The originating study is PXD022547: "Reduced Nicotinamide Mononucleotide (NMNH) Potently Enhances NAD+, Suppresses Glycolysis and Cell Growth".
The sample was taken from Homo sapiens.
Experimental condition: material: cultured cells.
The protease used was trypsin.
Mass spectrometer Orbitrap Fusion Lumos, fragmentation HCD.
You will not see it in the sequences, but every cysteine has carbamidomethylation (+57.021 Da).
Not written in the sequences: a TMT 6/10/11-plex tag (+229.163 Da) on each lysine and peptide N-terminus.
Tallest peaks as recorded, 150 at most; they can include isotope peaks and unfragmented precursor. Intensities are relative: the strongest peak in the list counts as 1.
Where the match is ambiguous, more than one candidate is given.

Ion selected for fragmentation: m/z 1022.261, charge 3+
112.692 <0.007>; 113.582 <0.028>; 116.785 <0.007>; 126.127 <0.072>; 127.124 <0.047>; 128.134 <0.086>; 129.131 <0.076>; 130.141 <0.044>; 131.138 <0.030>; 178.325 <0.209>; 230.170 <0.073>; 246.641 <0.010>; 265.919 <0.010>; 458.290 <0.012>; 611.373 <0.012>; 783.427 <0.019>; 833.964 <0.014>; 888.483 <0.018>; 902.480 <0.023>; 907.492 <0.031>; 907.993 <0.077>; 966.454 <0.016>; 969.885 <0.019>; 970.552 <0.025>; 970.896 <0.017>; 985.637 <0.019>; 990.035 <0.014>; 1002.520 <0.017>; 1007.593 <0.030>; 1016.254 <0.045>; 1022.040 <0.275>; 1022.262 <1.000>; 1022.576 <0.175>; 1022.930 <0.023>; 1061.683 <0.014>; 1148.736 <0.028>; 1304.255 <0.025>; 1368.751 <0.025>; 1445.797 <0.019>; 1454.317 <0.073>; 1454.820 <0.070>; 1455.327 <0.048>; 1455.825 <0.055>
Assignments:
126.127 → tag reporter
127.124 → tag reporter
128.134 → tag reporter
129.131 → tag reporter
130.141 → tag reporter
131.138 → tag reporter
230.170 → intact tag
458.290 → b2
783.427 → b9^2+
833.964 → b10^2+
902.480 → b11^2+
966.454 → b6
985.637 → y12^2+
1002.520 → b13^2+
1016.254 → parent-18^3+
1022.262 → parent^3+
1148.736 → y7
1304.255 → y17^2+
1368.751 → y18^2+
Top hit: VEYSEEELKTHISKGTLGK [99%]
Modifications: only the fixed ones
Share of listed intensity explained: 57%
Bond coverage: 9 of 18
From protein: X-ray repair cross-complementing protein 6 (XRCC6, P12956)
Position in protein: 557-575
Organism: Homo sapiens